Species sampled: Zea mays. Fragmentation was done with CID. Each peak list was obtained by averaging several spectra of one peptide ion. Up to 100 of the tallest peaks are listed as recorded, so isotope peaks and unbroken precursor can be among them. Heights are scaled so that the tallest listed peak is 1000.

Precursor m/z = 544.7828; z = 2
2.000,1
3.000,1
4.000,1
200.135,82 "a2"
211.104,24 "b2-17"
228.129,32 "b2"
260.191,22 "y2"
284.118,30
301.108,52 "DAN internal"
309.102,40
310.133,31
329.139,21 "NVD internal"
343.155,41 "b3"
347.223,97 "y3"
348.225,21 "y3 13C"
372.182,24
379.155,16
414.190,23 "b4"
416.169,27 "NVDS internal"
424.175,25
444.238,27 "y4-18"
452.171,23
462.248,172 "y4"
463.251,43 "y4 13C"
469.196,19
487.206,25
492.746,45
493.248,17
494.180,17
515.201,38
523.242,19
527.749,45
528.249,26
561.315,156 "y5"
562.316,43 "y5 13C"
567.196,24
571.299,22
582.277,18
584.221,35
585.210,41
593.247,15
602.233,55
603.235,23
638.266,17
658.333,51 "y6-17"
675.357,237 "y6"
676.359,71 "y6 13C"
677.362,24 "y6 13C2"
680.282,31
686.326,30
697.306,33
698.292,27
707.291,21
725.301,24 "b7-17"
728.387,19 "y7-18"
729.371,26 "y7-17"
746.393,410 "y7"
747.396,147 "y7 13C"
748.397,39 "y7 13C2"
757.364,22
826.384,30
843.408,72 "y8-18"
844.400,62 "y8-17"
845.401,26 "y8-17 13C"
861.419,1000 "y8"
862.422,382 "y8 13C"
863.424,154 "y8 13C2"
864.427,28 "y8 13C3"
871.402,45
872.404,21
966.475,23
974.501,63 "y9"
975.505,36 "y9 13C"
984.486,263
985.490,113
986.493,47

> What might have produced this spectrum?
1. NLDANVDSLK, 99%

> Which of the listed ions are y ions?
y2, y3, y4, y5, y6, y7, y8 and y9.

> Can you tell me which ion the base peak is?
The peak at m/z 861.419 is the ion y8, which here means the last 8 residues (DANVDSLK), charge 1+.